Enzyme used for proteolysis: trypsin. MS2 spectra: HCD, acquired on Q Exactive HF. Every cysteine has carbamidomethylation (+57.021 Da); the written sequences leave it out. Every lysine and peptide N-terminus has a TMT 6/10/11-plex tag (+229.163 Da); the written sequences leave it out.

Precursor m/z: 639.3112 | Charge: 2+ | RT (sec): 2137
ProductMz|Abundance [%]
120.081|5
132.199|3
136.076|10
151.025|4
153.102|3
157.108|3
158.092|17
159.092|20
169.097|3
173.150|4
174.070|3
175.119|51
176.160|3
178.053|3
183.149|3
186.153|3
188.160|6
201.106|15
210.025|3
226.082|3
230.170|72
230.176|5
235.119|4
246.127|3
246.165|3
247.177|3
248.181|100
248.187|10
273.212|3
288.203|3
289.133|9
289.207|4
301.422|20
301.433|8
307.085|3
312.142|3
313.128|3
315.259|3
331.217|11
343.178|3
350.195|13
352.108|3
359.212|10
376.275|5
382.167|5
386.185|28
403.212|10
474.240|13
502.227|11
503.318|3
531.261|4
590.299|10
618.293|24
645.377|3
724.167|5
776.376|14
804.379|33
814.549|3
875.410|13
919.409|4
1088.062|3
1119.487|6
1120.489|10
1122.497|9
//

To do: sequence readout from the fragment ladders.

A neutral mass of 1276.608 Da follows from the precursor at m/z 639.3112 with charge 2+.

Beginning at water plus a proton (19.018), read the y ions from the C-terminus:
y1 175.119: +156.101 = R
y3 403.212: +228.093 = a gap (could be D + L/I, or E + V, or M + P, or N + N, in either order)
y 919.409: +516.197 = residues not identified by this step
The gap from the last y ion to the whole peptide (MH+) is 358.21, which corresponds to E with the terminal +229.16

From the N-terminus, the b series, with one proton (1.007) as its origin:
b1 359.212: +358.205 = E with the terminal +229.16
b2 474.240: +115.028 = D
b3 531.261: +57.021 = G
b4 618.293: +87.032 = S
b5 804.379: +186.086 = W
b6 875.410: +71.031 = A
MH+ - H2O - last b ion: 384.19 = residues not identified by this step

These steps get as far as EDGSWA<gap 228.093>R, leaving the gaps open.

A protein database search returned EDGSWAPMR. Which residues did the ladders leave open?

The gap of 228.093 is PM, calculated 228.093.
Its calculated mass is 1276.607 Da, and the precursor gives 1276.608.

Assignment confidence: 99%
Labelled peaks: 157.108 (y1-H2O) | 158.092 (y1-NH3) | 159.092 (immonium W) | 175.119 (y1) | 230.170 (whole tag) | 289.133 (y2-NH3) | 331.217 (a1) | 359.212 (b1) | 386.185 (y3-NH3) | 403.212 (y3) | 474.240 (b2) | 531.261 (b3) | 590.299 (a4) | 618.293 (b4) | 776.376 (a5) | 804.379 (b5) | 875.410 (b6) | 919.409 (y8)